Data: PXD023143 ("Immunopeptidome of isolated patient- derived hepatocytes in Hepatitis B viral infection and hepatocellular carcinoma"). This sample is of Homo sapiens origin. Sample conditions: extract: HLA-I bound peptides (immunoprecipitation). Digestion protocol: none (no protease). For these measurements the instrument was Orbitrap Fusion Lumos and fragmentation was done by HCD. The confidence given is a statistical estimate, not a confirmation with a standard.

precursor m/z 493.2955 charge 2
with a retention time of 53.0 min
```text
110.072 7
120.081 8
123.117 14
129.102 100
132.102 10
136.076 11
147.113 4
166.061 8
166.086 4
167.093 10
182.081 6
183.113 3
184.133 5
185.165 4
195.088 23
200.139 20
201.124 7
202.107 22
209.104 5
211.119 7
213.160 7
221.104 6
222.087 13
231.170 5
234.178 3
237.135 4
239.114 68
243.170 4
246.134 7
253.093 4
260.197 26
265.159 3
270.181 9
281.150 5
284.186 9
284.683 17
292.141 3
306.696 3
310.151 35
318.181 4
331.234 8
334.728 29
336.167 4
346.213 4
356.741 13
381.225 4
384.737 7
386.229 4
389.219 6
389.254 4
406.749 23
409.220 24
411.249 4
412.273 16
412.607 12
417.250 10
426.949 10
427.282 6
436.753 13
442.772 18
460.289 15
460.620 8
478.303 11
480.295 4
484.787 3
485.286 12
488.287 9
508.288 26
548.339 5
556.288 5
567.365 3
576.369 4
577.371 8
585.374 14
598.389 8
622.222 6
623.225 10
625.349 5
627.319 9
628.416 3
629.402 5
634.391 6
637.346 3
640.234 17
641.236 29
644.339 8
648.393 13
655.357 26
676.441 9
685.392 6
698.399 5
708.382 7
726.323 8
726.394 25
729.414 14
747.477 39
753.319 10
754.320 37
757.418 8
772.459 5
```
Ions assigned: 132.10: y1; 260.20: y2; 331.23: y3; 478.30: y4; 577.37: y5; 676.44: y6; 747.48: y7; 442.77: y8++; 239.11: b2; 310.15: b3; 409.22: b4; 508.29: b5; 655.36: b6; 726.39: b7; 243.17: y2-NH3; 460.29: y4-H2O; 221.10: b2-H2O; 292.14: b3-H2O; 637.35: b6-H2O; 708.38: b7-H2O; 211.12: a2; 381.23: a4; 480.30: a5; 698.40: a7; 484.79: precursor-NH3++; 270.18: internal AVV; 318.18: internal VFA; 346.21: internal VVF; 417.25: internal AVVF; 110.07: imm H; 120.08: imm F
Peptide matches:
1. THAVVFAKL - 99%
PTMs: none
Precursor error: +0.8 ppm
Share of listed intensity explained: 37%
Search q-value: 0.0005
From protein: Peroxisomal acyl-coenzyme A oxidase 3 (ACOX3, O15254)
Organism: Homo sapiens
Observed mass: 984.576 Da